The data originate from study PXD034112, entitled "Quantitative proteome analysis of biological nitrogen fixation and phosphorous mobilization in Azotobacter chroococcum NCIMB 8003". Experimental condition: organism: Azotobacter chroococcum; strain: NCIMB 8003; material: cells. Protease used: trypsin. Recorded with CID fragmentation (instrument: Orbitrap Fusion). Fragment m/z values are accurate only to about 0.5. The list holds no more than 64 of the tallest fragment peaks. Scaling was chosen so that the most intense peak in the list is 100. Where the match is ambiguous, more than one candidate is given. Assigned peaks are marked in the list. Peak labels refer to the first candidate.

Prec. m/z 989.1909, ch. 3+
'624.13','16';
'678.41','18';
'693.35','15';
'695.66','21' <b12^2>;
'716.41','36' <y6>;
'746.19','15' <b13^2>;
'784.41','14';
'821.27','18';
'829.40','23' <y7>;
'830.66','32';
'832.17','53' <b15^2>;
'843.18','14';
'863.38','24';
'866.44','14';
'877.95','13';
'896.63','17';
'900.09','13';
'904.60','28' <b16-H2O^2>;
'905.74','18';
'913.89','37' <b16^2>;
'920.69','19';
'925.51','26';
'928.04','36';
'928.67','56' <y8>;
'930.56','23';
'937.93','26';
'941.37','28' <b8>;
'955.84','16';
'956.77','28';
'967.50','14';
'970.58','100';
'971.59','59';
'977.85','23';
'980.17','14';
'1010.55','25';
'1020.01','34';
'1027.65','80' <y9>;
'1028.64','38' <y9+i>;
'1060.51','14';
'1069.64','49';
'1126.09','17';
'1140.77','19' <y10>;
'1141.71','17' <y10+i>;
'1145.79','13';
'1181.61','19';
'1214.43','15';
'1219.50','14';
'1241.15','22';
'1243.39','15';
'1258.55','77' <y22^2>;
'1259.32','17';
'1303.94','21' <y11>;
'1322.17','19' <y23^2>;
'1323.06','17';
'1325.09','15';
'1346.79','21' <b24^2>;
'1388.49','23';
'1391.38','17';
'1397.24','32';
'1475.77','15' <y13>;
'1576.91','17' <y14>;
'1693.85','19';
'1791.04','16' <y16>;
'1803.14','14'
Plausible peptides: {"GKHKPEYTPHVDTGDYIVVINAEQVR": "99%"}
Modifications: none | Intensity explained: 39% | Residues the ladder does not order: G1-H3, P5-T8, P9-H10, V11-D12, G14-D15, N21-Q24, V25-R26